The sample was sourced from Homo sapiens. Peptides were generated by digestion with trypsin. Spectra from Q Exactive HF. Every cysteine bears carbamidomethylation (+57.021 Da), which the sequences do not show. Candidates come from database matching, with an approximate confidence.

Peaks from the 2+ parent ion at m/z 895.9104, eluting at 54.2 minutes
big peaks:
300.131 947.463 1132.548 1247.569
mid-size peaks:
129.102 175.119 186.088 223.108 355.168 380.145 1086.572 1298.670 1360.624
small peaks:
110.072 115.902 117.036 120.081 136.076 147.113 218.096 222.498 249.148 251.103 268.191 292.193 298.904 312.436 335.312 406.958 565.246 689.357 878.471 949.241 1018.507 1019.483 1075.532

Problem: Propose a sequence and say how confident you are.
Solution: GQNMLDGGAPFYTTYR
ID confidence: very high, 99%

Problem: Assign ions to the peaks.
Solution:
immonium F	120.081
immonium Y	136.076
y1	175.119
b2	186.088
b3	300.131
y7	947.463
y8	1018.507
y9	1075.532
y10	1132.548
y11	1247.569